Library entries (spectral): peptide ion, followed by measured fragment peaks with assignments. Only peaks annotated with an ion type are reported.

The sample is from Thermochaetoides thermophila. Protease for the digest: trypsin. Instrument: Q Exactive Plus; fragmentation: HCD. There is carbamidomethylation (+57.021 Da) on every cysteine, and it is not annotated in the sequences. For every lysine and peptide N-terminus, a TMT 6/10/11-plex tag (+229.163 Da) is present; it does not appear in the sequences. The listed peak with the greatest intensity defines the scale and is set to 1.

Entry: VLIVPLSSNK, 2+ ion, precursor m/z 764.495
230.17[0.60] tag ion
301.24[0.18] a1
329.24[0.28] b1
376.27[0.32] y1
442.32[0.33] b2
490.32[0.05] y2
527.41[0.06] a3
555.41[0.49] b3
577.35[0.07] y3
654.47[0.43] b4
664.38[0.13] y4
755.98[0.04] p-NH3++
777.47[0.05] y5
856.50[0.04] y6-H2O
857.49[0.04] y6-NH3
874.52[1.00] y6
973.59[0.28] y7
1086.67[0.12] y8
1199.76[0.17] y9
Confidence in the match: firm

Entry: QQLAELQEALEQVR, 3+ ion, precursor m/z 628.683
101.07[0.04] imm Q
102.05[0.06] imm E
158.09[0.02] y1-NH3
175.12[0.12] y1
201.09[0.08] internal AE
215.14[0.03] internal EL-CO
225.12[0.03] internal EL-H2O
230.17[0.09] tag ion
240.10[0.03] internal QE-H2O
242.15[0.08] internal QL
243.13[0.03] internal EL
257.16[0.02] y2-NH3
258.11[0.08] internal QE
274.19[0.04] y2
314.17[0.03] internal LAE
329.14[0.02] internal QEA
353.18[0.02] internal ELQ-H2O
358.23[0.06] b1
371.19[0.06] internal ELQ
385.22[0.02] y3-NH3
402.24[0.10] y3
458.29[0.02] a2
477.75[0.05] y8-H2O++
486.29[0.29] b2
531.29[0.22] y4
571.38[0.04] a3
599.37[0.29] b3
642.41[0.02] a4
644.37[0.25] y5
670.41[0.36] b4
715.41[0.38] y6
771.45[0.09] a5
799.45[1.00] b5
826.44[0.05] y7-H2O
844.45[0.47] y7
884.54[0.02] a6
912.53[0.22] b6
954.50[0.03] y8-H2O
955.48[0.13] y8-NH3
972.51[0.24] y8
1040.60[0.04] b7
1085.59[0.06] y9
1197.61[0.02] y10-NH3
1214.64[0.03] y10
Confidence in the match: firm

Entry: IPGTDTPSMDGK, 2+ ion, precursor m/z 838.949
155.08[0.01] internal PG
185.09[0.01] internal PS
217.08[0.01] internal TD
230.17[0.59] tag ion
256.13[0.03] internal PGT
315.26[0.52] a1
343.25[0.81] b1
371.15[0.07] internal PGTD
376.27[0.06] y1
432.23[0.02] y6++
433.30[0.44] y2
440.31[0.01] b2
472.20[0.04] internal PGTDT
482.75[0.01] y7++
497.33[0.02] b3
531.30[0.01] y3-NH3
548.32[0.07] y3
598.37[0.01] b4
658.82[0.04] y11-H2O++
667.83[0.18] y11++
679.36[0.04] y4
713.40[0.17] b5
766.39[0.05] y5
814.45[0.06] b6
829.94[0.04] p-H2O++
845.44[0.01] y6-H2O
863.45[0.46] y6
946.49[0.03] y7-H2O
964.49[0.28] y7
1079.52[0.05] y8
1180.57[0.04] y9
1226.60[0.01] b10-H2O
1237.59[0.08] y10
1244.60[0.12] b10
1301.63[0.01] b11
1316.64[0.07] y11-H2O
1334.64[1.00] y11
Confidence in the match: firm